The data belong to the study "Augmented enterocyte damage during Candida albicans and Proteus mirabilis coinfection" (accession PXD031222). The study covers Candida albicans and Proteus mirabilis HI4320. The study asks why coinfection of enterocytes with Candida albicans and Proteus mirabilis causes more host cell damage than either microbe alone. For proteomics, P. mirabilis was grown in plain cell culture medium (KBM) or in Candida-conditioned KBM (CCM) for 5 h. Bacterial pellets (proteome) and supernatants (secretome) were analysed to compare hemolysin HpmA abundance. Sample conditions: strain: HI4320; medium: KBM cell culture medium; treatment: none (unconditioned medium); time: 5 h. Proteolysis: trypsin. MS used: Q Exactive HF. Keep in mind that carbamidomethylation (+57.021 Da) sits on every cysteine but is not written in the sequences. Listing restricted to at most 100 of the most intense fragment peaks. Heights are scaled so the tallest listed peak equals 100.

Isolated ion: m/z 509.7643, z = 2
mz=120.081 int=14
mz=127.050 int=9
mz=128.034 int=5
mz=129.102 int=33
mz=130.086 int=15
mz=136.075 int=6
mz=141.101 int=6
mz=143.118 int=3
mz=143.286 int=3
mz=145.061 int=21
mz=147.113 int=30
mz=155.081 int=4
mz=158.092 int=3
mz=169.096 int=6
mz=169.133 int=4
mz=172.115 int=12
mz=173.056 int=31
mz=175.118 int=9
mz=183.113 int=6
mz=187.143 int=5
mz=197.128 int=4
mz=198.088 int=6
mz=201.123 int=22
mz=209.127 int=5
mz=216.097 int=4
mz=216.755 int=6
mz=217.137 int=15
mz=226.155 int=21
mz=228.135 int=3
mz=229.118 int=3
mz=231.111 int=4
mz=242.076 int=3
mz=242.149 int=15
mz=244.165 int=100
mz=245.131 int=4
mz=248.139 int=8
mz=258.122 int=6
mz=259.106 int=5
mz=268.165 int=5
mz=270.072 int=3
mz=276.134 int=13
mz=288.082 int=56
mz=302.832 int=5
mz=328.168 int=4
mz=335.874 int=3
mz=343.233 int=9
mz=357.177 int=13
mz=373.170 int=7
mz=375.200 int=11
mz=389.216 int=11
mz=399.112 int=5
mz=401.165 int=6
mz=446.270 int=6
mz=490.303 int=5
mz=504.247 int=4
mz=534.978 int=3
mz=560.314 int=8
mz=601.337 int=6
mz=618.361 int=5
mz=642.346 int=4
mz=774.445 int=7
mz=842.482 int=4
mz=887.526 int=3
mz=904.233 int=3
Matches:
1. N(+0.98)GDIQFVPK, probability 99%
Modifications: deamidation on N1 | Calculated monoisotopic mass: 1017.5131 Da | Error: +0.9 ppm | Share of listed intensity explained: 70% | Backbone bonds with an ion: 7 of 8 | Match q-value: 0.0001 | Source protein: Valine--tRNA ligase (valS, B4F2M9) | Protein positions: 410-418 | Taxon: Proteus mirabilis
Annotated peaks: 120.081 (immonium F), 129.102 (y1-H2O), 130.086 (y1-NH3), 145.061 (a2), 147.113 (y1), 169.133 (VP-CO internal), 173.056 (b2), 197.128 (VP internal), 201.123 (DI-CO internal), 226.155 (y2-H2O), 229.118 (DI internal), 242.149 (IQ internal), 244.165 (y2), 248.139 (QF-CO internal), 270.072 (b3-H2O), 276.134 (QF internal), 288.082 (b3), 343.233 (y3), 357.177 (DIQ internal), 373.170 (a4), 375.200 (QFV internal), 389.216 (IQF internal), 401.165 (b4), 490.303 (y4), 504.247 (DIQF internal), 601.337 (y5-NH3), 618.361 (y5)